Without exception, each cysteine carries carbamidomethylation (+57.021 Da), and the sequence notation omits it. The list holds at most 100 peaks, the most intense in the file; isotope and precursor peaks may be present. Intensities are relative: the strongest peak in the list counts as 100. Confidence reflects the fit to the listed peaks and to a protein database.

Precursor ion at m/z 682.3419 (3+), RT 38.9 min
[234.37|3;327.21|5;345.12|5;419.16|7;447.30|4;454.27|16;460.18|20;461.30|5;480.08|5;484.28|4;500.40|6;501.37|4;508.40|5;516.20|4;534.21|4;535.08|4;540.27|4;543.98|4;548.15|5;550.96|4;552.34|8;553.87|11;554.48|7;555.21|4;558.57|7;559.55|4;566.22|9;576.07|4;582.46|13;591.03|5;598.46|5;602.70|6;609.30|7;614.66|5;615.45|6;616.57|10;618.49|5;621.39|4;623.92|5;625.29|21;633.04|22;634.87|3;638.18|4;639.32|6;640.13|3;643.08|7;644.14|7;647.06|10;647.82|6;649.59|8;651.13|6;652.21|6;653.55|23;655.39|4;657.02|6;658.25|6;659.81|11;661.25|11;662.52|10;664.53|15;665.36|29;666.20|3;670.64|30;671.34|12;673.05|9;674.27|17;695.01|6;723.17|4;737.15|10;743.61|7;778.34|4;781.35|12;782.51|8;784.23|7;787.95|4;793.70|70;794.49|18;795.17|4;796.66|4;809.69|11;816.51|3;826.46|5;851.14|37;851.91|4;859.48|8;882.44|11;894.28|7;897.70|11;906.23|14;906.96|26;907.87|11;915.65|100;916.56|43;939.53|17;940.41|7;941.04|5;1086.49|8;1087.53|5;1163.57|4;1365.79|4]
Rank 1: SKEDLRTEFGTTPEGYSK (prob. 99%)
Mods: none | Molecular formula: C88H137N23O33 | Calculated monoisotopic mass: 2043.9749 Da | Explained intensity: 43% | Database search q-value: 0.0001 | Neutral mass: 2044.004 Da | Order taken from the database: R6-E8, P13-E14, G15-K18
Ions assigned: 327.21: b3-H2O, 345.12: b3, 454.27: y4, 460.18: b4, 461.30: b4 iso1, 543.98: y10^2, 553.87: b9^2, 566.22: y5-NH3, 582.46: b10^2, 633.04: b11^2, 653.55: y17^3, 674.27: b12-H2O^2, 737.15: y13^2, 781.35: y7, 793.70: y14^2, 851.14: y15^2, 882.44: y8, 897.70: b16-H2O^2, 915.65: y16^2, 939.53: y9, 940.41: y9 iso1, 1086.49: y10, 1087.53: y10 iso1, 1163.57: b10, 1365.79: b12

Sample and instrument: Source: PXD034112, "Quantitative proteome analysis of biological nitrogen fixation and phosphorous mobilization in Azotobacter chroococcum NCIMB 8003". Conditions of this sample: organism: Azotobacter chroococcum; strain: NCIMB 8003; material: cells. The protease used was trypsin. Spectra from Orbitrap Fusion, fragmentation method CID. MS2 resolution: low (0.5 m/z tolerance).